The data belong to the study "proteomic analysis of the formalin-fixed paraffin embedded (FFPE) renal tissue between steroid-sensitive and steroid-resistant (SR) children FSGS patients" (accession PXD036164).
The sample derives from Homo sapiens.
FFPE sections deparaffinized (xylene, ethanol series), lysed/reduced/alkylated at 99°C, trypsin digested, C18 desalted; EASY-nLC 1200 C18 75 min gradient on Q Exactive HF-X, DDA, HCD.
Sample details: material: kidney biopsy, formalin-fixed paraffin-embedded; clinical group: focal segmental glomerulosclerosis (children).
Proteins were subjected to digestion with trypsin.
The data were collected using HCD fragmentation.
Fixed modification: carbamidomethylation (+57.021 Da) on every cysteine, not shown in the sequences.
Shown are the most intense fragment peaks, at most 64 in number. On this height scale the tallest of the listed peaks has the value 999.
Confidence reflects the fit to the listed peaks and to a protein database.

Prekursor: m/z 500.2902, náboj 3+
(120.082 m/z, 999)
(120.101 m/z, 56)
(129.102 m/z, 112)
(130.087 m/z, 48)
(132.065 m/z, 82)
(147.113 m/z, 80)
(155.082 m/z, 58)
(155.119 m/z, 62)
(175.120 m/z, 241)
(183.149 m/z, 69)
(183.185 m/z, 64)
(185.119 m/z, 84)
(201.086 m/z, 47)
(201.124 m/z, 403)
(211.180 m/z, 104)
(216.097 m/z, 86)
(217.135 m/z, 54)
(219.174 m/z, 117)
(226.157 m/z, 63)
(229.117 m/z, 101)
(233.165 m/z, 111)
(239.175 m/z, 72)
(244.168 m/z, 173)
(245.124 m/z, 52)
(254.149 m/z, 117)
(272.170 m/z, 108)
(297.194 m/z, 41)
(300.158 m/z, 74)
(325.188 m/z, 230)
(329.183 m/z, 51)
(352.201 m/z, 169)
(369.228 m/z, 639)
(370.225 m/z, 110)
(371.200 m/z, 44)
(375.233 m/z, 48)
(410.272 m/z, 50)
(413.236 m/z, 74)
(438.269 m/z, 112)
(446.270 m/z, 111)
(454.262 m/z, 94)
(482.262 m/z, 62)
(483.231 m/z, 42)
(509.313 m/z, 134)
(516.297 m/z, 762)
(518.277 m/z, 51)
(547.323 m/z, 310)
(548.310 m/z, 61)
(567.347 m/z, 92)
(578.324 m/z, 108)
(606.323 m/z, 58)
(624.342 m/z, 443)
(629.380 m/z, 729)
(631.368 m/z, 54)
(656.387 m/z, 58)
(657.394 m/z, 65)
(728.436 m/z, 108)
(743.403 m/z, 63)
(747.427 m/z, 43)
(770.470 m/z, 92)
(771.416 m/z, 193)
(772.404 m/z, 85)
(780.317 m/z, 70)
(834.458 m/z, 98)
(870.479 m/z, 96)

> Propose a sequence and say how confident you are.
PGVAIADFVIFPPR [near certain, 99%]

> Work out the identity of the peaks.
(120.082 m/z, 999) imm. F
(120.101 m/z, 56) ?
(129.102 m/z, 112) ?
(130.087 m/z, 48) ?
(132.065 m/z, 82) ?
(147.113 m/z, 80) ?
(155.082 m/z, 58) b2
(155.119 m/z, 62) ?
(175.120 m/z, 241) y1
(183.149 m/z, 69) ?
(183.185 m/z, 64) ?
(185.119 m/z, 84) y3^2
(201.086 m/z, 47) ?
(201.124 m/z, 403) ?
(211.180 m/z, 104) ?
(216.097 m/z, 86) ?
(217.135 m/z, 54) ?
(219.174 m/z, 117) ?
(226.157 m/z, 63) a3
(229.117 m/z, 101) ?
(233.165 m/z, 111) ?
(239.175 m/z, 72) ?
(244.168 m/z, 173) ?
(245.124 m/z, 52) ?
(254.149 m/z, 117) b3
(272.170 m/z, 108) y2
(297.194 m/z, 41) a4
(300.158 m/z, 74) IAD internal
(325.188 m/z, 230) b4
(329.183 m/z, 51) ?
(352.201 m/z, 169) y3-NH3
(369.228 m/z, 639) y3
(370.225 m/z, 110) ?
(371.200 m/z, 44) ?
(375.233 m/z, 48) ?
(410.272 m/z, 50) ?
(413.236 m/z, 74) ?
(438.269 m/z, 112) b5
(446.270 m/z, 111) ?
(454.262 m/z, 94) ?
(482.262 m/z, 62) ?
(483.231 m/z, 42) ?
(509.313 m/z, 134) b6
(516.297 m/z, 762) y4
(518.277 m/z, 51) ?
(547.323 m/z, 310) ?
(548.310 m/z, 61) ?
(567.347 m/z, 92) ?
(578.324 m/z, 108) ?
(606.323 m/z, 58) b7-H2O
(624.342 m/z, 443) b7
(629.380 m/z, 729) y5
(631.368 m/z, 54) ?
(656.387 m/z, 58) ?
(657.394 m/z, 65) ?
(728.436 m/z, 108) y6
(743.403 m/z, 63) ?
(747.427 m/z, 43) ?
(770.470 m/z, 92) ?
(771.416 m/z, 193) b8
(772.404 m/z, 85) ?
(780.317 m/z, 70) ?
(834.458 m/z, 98) ?
(870.479 m/z, 96) b9

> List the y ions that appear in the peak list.
y1, y2, y3, y4, y5 and y6.